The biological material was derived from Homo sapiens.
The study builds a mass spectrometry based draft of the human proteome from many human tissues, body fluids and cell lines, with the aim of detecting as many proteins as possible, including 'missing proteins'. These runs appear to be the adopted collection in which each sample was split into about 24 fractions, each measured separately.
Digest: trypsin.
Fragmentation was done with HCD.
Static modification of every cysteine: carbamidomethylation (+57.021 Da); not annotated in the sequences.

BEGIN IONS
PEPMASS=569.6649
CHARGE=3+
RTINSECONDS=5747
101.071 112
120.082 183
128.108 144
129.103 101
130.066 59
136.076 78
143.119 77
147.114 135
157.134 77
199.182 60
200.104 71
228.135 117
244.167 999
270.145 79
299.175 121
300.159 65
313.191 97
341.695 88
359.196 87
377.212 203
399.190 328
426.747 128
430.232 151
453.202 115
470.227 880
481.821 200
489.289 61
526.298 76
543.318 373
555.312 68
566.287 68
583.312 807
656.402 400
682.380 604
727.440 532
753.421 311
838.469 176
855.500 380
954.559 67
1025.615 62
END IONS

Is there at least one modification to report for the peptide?
Yes, modified as follows: acetylation on the N-terminus.

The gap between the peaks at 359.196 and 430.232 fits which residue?
The gap amounts to 71.036; the matching residue is alanine (A) at residue mass 71.037.

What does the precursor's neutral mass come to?
Using (m/z − 1.00728) × 3, the mass is 1705.973 Da.

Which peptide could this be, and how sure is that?
1) (+42.01)-INEAIVAVQAIIADPK (confidence 0.99)

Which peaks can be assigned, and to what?
101.071 [imm. Q] | 128.108 [a1] | 129.103 [y1-H2O] | 147.114 [y1] | 200.104 [int QA] | 228.135 [int VQ] | 244.167 [y2] | 270.145 [b2] | 299.175 [int AVQ] | 300.159 [int IAD] | 313.191 [int QAI] | 359.196 [y3] | 399.190 [b3] | 430.232 [y4] | 453.202 [b4-NH3] | 470.227 [b4] | 543.318 [y5] | 566.287 [b5-NH3] | 583.312 [b5] | 656.402 [y6] | 682.380 [b6] | 727.440 [y7] | 753.421 [b7] | 838.469 [y8-NH3] | 855.500 [y8] | 954.559 [y9] | 1025.615 [y10]

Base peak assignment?
It is y2 at m/z 244.167: the last 2 residues (PK), charge 1+.

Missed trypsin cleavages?
None.

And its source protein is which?
RNA transcription, translation and transport factor protein (RTRAF, Q9Y224), residues 219 to 234.

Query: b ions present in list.
b2, b3, b4, b5, b6 and b7.